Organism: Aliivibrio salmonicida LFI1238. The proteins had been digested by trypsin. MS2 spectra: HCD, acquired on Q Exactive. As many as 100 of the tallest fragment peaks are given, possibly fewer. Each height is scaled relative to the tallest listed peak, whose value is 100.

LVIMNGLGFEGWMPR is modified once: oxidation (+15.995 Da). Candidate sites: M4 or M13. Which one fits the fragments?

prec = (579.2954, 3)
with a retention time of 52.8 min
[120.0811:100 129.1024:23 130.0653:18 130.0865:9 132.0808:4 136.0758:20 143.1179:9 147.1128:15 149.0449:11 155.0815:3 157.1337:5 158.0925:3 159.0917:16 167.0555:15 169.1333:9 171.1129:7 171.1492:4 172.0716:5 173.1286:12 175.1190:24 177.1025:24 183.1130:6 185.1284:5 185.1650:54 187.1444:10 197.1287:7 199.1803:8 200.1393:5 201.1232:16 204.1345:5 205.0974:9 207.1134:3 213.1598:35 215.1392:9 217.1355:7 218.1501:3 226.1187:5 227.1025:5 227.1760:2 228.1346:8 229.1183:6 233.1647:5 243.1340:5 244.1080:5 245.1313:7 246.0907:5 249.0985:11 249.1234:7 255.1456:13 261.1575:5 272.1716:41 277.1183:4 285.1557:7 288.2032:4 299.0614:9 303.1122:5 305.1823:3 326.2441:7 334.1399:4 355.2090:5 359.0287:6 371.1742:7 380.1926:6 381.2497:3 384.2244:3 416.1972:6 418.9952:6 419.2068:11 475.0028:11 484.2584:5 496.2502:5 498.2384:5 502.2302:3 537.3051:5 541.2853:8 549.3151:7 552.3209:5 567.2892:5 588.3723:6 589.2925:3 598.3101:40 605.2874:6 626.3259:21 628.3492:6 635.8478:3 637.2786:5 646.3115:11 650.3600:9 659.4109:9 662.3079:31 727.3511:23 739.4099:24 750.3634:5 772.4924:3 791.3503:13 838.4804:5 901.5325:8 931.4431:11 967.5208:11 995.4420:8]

M13 fits y3 at 419.2068, y5 at 662.3079 and y6 at 791.3503; the alternative, M4, fails to. So it is M13: LVIMNGLGFEGWM[Oxidation]PR.

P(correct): 99%
Fragment ions: 120.0811 [immonium F] | 185.1650 [a2] | 272.1716 [y2] | 598.3101 [y5-CH4SO] | 213.1598 [b2] | 662.3079 [y5] | 175.1190 [y1] | 727.3511 [y6-CH4SO] | 159.0917 [immonium W] | 791.3503 [y6] | 255.1456 [y2-NH3] | 419.2068 [y3] | 931.4431 [y8-CH4SO] | 228.1346 [int(GLG)] | 541.2853 [y4-CH4SO] | 995.4420 [y8] | 326.2441 [b3] | 285.1557 [int(NGL)] | 628.3492 [b6] | 416.1972 [int(IMNG)] | 605.2874 [y4] | 355.2090 [y3-CH4SO] | 303.1122 [int(MNG)] | 334.1399 [int(GFE)] | 158.0925 [y1-NH3]